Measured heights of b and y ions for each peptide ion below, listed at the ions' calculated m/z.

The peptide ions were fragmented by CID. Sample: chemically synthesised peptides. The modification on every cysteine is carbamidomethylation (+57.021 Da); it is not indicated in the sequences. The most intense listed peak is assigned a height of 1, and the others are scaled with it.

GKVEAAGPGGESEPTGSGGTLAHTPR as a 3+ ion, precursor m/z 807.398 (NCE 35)
> 932.943 1.00 [y(20)(2+)],
> 904.432 0.74 [y(19)(2+)],
> 968.461 0.57 [y(21)(2+)],
> 626.326 0.49 [y(13)(2+)],
> 1003.980 0.47 [y(22)(2+)],
> 1068.501 0.42 [y(23)(2+)],
> 1118.035 0.32 [y(24)(2+)],
> 1169.543 0.31 [b(13)],
> 795.447 0.23 [y(7)],
> 556.309 0.21 [b(6)],
> 613.330 0.19 [b(7)],
> 581.315 0.18 [y(5)],
> 1024.488 0.17 [b(23)(2+)],
> 1251.644 0.17 [y(13)],
> 909.490 0.14 [y(9)],
> 1075.011 0.14 [b(24)(2+)],
> 996.522 0.13 [y(10)],
> 1053.544 0.13 [y(11)],
> 510.278 0.12 [y(4)],
> 373.219 0.10 [y(3)],
> 734.363 0.10 [y(15)(2+)],
> 694.399 0.09 [y(6)],
> 485.272 0.08 [b(5)],
> 527.275 0.07 [y(11)(2+)],
> 827.395 0.07 [y(17)(2+)],
> 852.469 0.07 [y(8)],
> 953.469 0.07 [b(11)],
> 855.906 0.06 [y(18)(2+)],
> 272.172 0.05 [y(2)],
> 756.352 0.05 [b(17)(2+)],
> 767.405 0.05 [b(9)],
> 798.884 0.05 [y(16)(2+)],
> 1154.591 0.05 [y(12)],
> 285.192 0.04 [b(3)],
> 414.235 0.04 [b(4)],
> 955.958 0.04 [b(22)(2+)],
> 455.249 0.03 [y(9)(2+)],
> 498.765 0.03 [y(10)(2+)],
> 585.275 0.03 [b(13)(2+)],
> 784.863 0.03 [b(18)(2+)],
> 920.440 0.03 [b(21)(2+)],
> 1040.501 0.03 [b(12)],
> 255.643 0.02 [y(4)(2+)],
> 398.227 0.02 [y(7)(2+)],
> 520.754 0.02 [b(12)(2+)],
> 577.799 0.02 [y(12)(2+)],
> 684.326 0.02 [b(15)(2+)],
> 690.847 0.02 [y(14)(2+)],
> 712.836 0.02 [b(16)(2+)],
> 824.426 0.02 [b(10)],
> 863.898 0.02 [b(20)(2+)],
> 1367.644 0.02 [b(15)],
> 1467.719 0.02 [y(15)],
> 347.703 0.01 [y(6)(2+)],
> 355.695 0.01 [b(8)(2+)],
> 426.738 0.01 [y(8)(2+)],
> 710.383 0.01 [b(8)],
> 1123.538 0.01 [b(25)(2+)]

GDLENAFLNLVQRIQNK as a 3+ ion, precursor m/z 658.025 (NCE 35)
> 779.447 1.00 [y(13)(2+)],
> 843.968 0.64 [y(14)(2+)],
> 686.907 0.51 [y(11)(2+)],
> 722.425 0.32 [y(12)(2+)],
> 613.372 0.26 [y(10)(2+)],
> 900.510 0.20 [y(15)(2+)],
> 556.830 0.12 [y(9)(2+)],
> 415.182 0.07 [b(4)],
> 856.460 0.07 [b(15)(2+)],
> 443.267 0.05 [y(7)(2+)],
> 502.298 0.05 [y(4)],
> 529.225 0.05 [b(5)],
> 860.415 0.05 [b(8)],
> 286.140 0.04 [b(3)],
> 735.889 0.04 [b(13)(2+)],
> 913.481 0.04 [b(16)(2+)],
> 393.733 0.03 [y(6)(2+)],
> 499.809 0.03 [y(8)(2+)],
> 747.331 0.03 [b(7)],
> 261.156 0.02 [y(2)],
> 389.214 0.02 [y(3)],
> 786.458 0.02 [y(6)],
> 329.703 0.01 [y(5)(2+)],
> 792.431 0.01 [b(14)(2+)],
> 1087.542 0.01 [b(10)]

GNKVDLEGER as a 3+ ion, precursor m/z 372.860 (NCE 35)
> 361.183 1.00 [y(3)],
> 490.226 0.23 [y(4)],
> 300.167 0.18 [b(3)],
> 473.254 0.15 [y(8)(2+)],
> 314.177 0.12 [b(6)(2+)],
> 378.698 0.11 [b(7)(2+)],
> 627.346 0.10 [b(6)],
> 514.262 0.09 [b(5)],
> 302.158 0.08 [y(5)(2+)],
> 471.730 0.07 [b(9)(2+)],
> 245.616 0.06 [y(4)(2+)],
> 359.672 0.04 [y(6)(2+)],
> 409.206 0.04 [y(7)(2+)],
> 172.072 0.03 [b(2)],
> 175.119 0.03 [y(1)],
> 257.635 0.03 [b(5)(2+)],
> 304.162 0.03 [y(2)],
> 399.235 0.03 [b(4)],
> 181.095 0.02 [y(3)(2+)],
> 407.209 0.02 [b(8)(2+)],
> 530.275 0.01 [y(9)(2+)],
> 603.310 0.01 [y(5)]

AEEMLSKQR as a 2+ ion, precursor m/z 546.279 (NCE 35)
> 446.239 1.00 [y(7)(2+)],
> 518.305 0.93 [y(4)],
> 631.389 0.54 [y(5)],
> 762.429 0.42 [y(6)],
> 891.472 0.32 [y(7)],
> 330.130 0.28 [b(3)],
> 381.718 0.25 [y(6)(2+)],
> 303.178 0.22 [y(2)],
> 431.272 0.22 [y(3)],
> 201.087 0.21 [b(2)],
> 461.170 0.14 [b(4)],
> 510.761 0.14 [y(8)(2+)],
> 661.286 0.10 [b(6)],
> 917.440 0.09 [b(8)],
> 574.254 0.08 [b(5)],
> 175.119 0.06 [y(1)],
> 316.198 0.04 [y(5)(2+)],
> 459.223 0.04 [b(8)(2+)],
> 789.381 0.04 [b(7)],
> 1020.514 0.01 [y(8)]

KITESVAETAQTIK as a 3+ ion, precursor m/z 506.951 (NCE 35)
> 489.303 1.00 [y(4)],
> 658.377 1.00 [b(6)],
> 661.388 0.75 [y(6)],
> 560.340 0.69 [y(5)],
> 365.211 0.62 [b(7)(2+)],
> 429.732 0.56 [b(8)(2+)],
> 480.256 0.56 [b(9)(2+)],
> 431.237 0.44 [y(8)(2+)],
> 630.328 0.44 [b(12)(2+)],
> 480.772 0.38 [y(9)(2+)],
> 686.870 0.38 [b(13)(2+)],
> 729.414 0.38 [b(7)],
> 790.430 0.31 [y(7)],
> 331.198 0.25 [y(6)(2+)],
> 361.245 0.25 [y(3)],
> 329.692 0.19 [b(6)(2+)],
> 559.309 0.19 [b(5)],
> 579.804 0.19 [b(11)(2+)],
> 858.457 0.19 [b(8)],
> 260.197 0.12 [y(2)],
> 395.719 0.12 [y(7)(2+)],
> 472.277 0.12 [b(4)],
> 515.774 0.12 [b(10)(2+)],
> 639.333 0.12 [y(12)(2+)],
> 861.468 0.12 [y(8)]

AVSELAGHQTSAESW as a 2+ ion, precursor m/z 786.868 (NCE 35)
> 1281.607 1.00 [b(13)],
> 684.823 0.83 [b(14)(2+)],
> 1152.564 0.61 [b(12)],
> 994.495 0.38 [b(10)],
> 292.129 0.35 [y(2)],
> 641.307 0.35 [b(13)(2+)],
> 765.389 0.34 [b(8)],
> 1081.527 0.30 [b(11)],
> 1073.465 0.21 [y(10)],
> 579.241 0.17 [y(5)],
> 421.172 0.16 [y(3)],
> 1002.428 0.13 [y(9)],
> 1368.639 0.12 [b(14)],
> 571.309 0.09 [b(6)],
> 576.786 0.09 [b(12)(2+)],
> 492.209 0.08 [y(4)],
> 701.815 0.07 [y(13)(2+)],
> 383.198 0.06 [b(8)(2+)],
> 893.448 0.06 [b(9)],
> 751.350 0.05 [y(14)(2+)],
> 945.406 0.05 [y(8)],
> 500.271 0.04 [b(5)],
> 541.267 0.04 [b(11)(2+)],
> 808.347 0.04 [y(7)],
> 658.299 0.03 [y(12)(2+)],
> 680.289 0.03 [y(6)],
> 1186.549 0.03 [y(11)],
> 501.717 0.02 [y(9)(2+)],
> 537.236 0.02 [y(10)(2+)],
> 258.145 0.01 [b(3)],
> 497.751 0.01 [b(10)(2+)]

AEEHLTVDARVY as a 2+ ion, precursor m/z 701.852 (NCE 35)
> 508.288 1.00 [y(4)],
> 823.431 0.73 [y(7)],
> 895.416 0.57 [b(8)],
> 611.315 0.46 [b(11)(2+)],
> 580.273 0.43 [b(5)],
> 561.781 0.39 [b(10)(2+)],
> 936.515 0.33 [y(8)],
> 537.291 0.26 [y(9)(2+)],
> 623.315 0.26 [y(5)],
> 601.812 0.24 [y(10)(2+)],
> 467.188 0.17 [b(4)],
> 722.383 0.14 [y(6)],
> 681.320 0.12 [b(6)],
> 780.389 0.08 [b(7)],
> 437.251 0.05 [y(3)],
> 1073.574 0.04 [y(9)],
> 666.333 0.03 [y(11)(2+)],
> 966.453 0.03 [b(9)],
> 361.695 0.02 [y(6)(2+)],
> 1122.554 0.01 [b(10)],
> 1202.616 0.01 [y(10)]